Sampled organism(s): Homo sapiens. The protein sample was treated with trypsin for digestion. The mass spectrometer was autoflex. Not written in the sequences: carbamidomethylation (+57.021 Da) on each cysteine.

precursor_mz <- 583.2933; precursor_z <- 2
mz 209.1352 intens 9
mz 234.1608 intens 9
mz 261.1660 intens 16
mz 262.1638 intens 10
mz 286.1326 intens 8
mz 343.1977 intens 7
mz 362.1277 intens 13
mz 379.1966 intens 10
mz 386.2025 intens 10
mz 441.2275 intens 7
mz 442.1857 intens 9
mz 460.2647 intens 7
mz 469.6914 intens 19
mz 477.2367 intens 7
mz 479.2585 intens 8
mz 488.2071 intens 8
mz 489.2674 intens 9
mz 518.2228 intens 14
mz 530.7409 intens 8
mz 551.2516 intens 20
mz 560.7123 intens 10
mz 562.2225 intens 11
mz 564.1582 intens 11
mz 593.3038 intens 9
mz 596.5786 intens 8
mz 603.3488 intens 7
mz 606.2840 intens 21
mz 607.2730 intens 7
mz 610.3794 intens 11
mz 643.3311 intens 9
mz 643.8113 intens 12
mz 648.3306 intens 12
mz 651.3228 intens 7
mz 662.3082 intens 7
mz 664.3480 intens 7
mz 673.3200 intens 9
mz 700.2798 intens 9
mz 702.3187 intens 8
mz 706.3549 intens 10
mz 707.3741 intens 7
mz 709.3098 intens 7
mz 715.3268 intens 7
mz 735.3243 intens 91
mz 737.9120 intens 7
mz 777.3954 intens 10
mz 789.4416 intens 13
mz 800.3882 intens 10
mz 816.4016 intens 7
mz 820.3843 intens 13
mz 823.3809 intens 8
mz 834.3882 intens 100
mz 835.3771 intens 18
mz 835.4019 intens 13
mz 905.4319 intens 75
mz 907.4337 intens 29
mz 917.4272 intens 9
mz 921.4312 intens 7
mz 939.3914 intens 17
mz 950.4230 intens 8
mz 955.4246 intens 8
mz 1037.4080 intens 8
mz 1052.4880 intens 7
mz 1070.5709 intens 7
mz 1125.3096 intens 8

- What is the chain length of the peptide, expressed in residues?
  11 residues long.

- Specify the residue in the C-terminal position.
  Arginine (R)

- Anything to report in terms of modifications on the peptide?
  No, none to report.

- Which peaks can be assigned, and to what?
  {"y5": 477.2367, "y6 +E": 606.2840, "y7 +E": 735.3243, "y8 +V": 834.3882, "y9 +A": 905.4319, "y10 +F": 1052.4880}

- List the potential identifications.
  LFAVEETGGSR (99%)

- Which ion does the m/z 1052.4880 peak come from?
  Ion: y10. m/z: 1052.4880. Corresponds to the last 10 residues (FAVEETGGSR), charge 1+.

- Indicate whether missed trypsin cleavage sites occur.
  Count: 0.

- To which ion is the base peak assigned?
  m/z: 834.3882 | Ion: y8 | Description: the last 8 residues (VEETGGSR), charge 1+